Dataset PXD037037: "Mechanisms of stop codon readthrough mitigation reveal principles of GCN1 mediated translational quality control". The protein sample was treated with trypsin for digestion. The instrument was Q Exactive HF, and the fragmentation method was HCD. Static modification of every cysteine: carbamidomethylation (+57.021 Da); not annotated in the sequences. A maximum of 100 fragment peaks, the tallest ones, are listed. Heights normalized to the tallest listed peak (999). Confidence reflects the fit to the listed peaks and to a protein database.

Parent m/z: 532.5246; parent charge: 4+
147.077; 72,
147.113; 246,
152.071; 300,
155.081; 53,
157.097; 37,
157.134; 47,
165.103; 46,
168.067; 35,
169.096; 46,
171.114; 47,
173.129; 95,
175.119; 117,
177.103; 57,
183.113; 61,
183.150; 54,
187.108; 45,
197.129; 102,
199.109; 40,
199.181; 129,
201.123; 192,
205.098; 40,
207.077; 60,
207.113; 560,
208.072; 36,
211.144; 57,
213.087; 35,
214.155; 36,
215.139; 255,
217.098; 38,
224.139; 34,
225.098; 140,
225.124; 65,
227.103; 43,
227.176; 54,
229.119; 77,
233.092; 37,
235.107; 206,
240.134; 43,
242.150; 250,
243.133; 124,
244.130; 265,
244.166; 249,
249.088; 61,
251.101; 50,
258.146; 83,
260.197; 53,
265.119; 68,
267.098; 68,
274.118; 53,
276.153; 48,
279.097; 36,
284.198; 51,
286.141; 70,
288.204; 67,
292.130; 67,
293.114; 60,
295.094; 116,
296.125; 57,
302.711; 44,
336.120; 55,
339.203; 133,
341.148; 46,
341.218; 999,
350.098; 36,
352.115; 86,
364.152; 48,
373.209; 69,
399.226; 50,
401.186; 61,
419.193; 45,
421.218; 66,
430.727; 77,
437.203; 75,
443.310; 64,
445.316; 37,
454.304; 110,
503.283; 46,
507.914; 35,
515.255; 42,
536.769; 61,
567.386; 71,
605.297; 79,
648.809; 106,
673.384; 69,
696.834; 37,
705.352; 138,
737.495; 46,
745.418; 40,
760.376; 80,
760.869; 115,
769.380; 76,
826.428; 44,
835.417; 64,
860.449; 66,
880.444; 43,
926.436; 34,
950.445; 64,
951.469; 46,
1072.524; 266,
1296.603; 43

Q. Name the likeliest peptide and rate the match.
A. {"AYELIQISHPDDREALEK": 0.99}

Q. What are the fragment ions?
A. 147.113 y1, 276.153 y2, 745.418 y6, 373.209 y6²⁺, 860.449 y7, 430.727 y7²⁺, 1072.524 y9, 536.769 y9²⁺, 605.297 y10²⁺, 1296.603 y11, 648.809 y11²⁺, 705.352 y12²⁺, 769.380 y13²⁺, 235.107 b2, 364.152 b3, 258.146 y2-H2O, 696.834 y12-NH3²⁺, 760.376 y13-H2O²⁺, 217.098 b2-H2O, 760.869 b13-H2O²⁺, 207.113 a2